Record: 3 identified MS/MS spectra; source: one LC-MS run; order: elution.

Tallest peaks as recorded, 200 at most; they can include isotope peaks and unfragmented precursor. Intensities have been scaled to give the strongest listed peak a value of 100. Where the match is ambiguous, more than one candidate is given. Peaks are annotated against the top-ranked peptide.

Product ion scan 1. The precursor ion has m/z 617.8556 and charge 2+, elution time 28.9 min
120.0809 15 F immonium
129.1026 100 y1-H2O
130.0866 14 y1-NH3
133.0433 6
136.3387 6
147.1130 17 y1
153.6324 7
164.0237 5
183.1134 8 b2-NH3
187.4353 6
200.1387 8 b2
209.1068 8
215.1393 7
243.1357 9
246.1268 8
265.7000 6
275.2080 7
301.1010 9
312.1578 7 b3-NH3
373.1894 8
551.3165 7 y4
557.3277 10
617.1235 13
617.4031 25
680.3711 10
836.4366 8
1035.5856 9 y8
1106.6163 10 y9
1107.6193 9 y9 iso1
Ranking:
- KAEELIKFEK	90%
Formula: C57H95N13O17
Calculated monoisotopic mass: 1233.6969 Da
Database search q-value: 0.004
Residues the ladder does not order: E3-I6, K7-E9

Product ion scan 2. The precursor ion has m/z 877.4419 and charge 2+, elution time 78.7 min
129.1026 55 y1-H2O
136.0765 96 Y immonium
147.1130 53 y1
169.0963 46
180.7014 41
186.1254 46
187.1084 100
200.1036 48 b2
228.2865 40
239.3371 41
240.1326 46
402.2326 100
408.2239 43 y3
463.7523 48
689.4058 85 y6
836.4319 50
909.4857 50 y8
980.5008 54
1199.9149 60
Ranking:
- QASETGTVAGYPAINFK	90%
Formula: C78H120N20O26
Calculated monoisotopic mass: 1752.8683 Da
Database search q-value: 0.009
Residues the ladder does not order: Q1-A2, S3-A9, G10-Y11, P12-I14, N15-F16

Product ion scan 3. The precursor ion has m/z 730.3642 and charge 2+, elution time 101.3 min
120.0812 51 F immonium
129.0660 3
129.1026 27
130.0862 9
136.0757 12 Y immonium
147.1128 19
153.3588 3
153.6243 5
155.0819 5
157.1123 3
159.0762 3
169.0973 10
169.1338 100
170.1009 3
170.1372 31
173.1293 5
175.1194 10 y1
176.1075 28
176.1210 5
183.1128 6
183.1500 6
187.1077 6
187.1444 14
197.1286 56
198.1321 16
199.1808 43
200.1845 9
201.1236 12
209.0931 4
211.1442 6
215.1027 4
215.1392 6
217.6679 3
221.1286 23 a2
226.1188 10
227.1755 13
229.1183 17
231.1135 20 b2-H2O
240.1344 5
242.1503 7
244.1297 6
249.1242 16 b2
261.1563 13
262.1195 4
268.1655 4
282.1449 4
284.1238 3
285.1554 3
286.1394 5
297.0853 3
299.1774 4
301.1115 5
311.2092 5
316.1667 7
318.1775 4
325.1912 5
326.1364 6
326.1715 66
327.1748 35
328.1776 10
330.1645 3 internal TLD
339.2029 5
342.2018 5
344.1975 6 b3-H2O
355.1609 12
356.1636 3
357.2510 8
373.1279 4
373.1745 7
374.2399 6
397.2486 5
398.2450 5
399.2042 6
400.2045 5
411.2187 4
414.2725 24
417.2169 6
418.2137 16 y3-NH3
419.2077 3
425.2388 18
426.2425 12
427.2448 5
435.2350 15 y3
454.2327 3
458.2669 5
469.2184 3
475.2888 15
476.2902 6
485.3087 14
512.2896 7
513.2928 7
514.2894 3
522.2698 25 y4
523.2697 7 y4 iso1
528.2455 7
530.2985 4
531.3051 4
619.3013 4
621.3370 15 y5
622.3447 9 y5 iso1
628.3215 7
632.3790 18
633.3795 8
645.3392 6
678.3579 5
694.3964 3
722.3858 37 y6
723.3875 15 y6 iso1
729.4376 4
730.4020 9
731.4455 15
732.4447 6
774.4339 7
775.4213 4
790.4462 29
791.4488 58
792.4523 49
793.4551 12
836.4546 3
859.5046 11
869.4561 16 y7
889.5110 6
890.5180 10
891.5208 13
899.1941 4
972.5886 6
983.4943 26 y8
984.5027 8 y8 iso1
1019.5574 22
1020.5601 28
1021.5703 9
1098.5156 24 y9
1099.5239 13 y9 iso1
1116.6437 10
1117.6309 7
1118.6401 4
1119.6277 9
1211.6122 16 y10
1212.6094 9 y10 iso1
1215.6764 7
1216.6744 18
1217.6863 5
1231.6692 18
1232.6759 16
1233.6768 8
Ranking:
- FTLDNFTVSPYR	99%
Formula: C68H98N16O20
Calculated monoisotopic mass: 1458.7143 Da
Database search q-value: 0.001
Residues the ladder does not order: F1-T2, P10-Y11

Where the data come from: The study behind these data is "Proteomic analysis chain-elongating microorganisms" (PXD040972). A chain-elongating enrichment culture dominated by Clostridium kluyveri was grown in batch bioreactors with ethanol as the only substrate (or with added acetate or butyrate) to test whether the catabolic stoichiometry shifts, for example to direct ethanol-to-hexanoate conversion. Whole-cell shotgun proteomics compared biomass from the inoculum with samples taken at the start of later metabolic phases of the ethanol-only batch, each injected in technical replicate. Experimental condition: organism: Clostridium kluyveri-dominated enrichment culture; material: cell pellet; medium: mineral medium. Proteins were subjected to digestion with trypsin. These are HCD spectra acquired on Q Exactive.